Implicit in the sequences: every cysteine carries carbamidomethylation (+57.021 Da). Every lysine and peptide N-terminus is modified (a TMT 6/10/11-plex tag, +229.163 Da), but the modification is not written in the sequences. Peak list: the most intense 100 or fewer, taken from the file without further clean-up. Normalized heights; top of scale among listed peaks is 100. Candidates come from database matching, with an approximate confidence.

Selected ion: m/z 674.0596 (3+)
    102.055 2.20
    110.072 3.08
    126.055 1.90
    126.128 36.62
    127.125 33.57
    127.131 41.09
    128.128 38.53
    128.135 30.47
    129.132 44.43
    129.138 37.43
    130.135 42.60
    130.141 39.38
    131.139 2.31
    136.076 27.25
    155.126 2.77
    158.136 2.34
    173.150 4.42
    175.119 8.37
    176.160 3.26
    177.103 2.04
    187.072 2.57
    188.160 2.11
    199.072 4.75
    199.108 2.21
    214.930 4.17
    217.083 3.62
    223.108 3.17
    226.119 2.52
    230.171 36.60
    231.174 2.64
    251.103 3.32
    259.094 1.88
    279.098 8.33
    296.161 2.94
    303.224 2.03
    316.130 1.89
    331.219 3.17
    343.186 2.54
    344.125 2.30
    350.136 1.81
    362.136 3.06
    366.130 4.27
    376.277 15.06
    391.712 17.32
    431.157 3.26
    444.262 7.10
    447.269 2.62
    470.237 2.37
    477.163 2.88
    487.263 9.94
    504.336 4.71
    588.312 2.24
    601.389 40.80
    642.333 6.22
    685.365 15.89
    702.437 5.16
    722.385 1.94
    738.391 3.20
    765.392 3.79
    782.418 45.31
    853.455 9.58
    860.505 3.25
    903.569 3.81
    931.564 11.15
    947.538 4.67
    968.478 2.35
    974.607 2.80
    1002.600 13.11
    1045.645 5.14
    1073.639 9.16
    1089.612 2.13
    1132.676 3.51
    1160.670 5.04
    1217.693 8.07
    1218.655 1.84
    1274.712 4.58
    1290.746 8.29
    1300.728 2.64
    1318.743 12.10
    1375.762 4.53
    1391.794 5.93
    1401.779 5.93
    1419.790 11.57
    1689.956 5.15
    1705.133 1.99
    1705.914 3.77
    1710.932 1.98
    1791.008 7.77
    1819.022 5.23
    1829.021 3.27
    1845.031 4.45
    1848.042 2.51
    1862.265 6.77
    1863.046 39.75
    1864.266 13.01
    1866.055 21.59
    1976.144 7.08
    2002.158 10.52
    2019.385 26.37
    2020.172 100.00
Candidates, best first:
1) TGGKEAASGTTPQK, probability 0.99
PTMs: only the fixed ones
Theoretical neutral mass: 2019.1569 Da
Bonds covered: 11 of 13
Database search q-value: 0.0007
Source protein: Treacle protein (TCOF1, Q13428)
Taxon: Homo sapiens
Neutral mass: 2019.157 Da
Peak identities:
  376.277 y1
  504.336 y2
  601.389 y3
  702.437 y4
  860.505 y6
  947.538 y7
  1089.612 y9
  1218.655 y10
  1689.956 y13
  331.219 b1
  931.564 b5
  1002.600 b6
  1073.639 b7
  1160.670 b8
  1217.693 b9
  1318.743 b10
  1419.790 b11
  1300.728 b10-H2O
  1401.779 b11-H2O
  303.224 a1
  903.569 a5
  974.607 a6
  1045.645 a7
  1132.676 a8
  1290.746 a10
  1391.794 a11
  2020.172 precursor
  102.055 imm. E
  230.171 tag ion
  126.128 tag reporter
  127.125 tag reporter
  127.131 tag reporter
  128.128 tag reporter
  128.135 tag reporter
  129.132 tag reporter
  129.138 tag reporter
  130.135 tag reporter
  130.141 tag reporter
  131.139 tag reporter
  231.174 tag ion M+1

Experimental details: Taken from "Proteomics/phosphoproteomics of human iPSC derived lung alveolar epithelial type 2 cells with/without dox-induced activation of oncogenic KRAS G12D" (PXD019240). The sample is from Homo sapiens. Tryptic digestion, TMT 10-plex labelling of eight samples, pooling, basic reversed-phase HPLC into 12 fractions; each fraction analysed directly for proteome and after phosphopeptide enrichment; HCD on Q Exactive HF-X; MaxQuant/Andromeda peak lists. Enzymatic digestion was performed using trypsin. Run on Q Exactive HF-X. Fragment peaks have been charge-reduced to 1+ wherever their charge could be determined.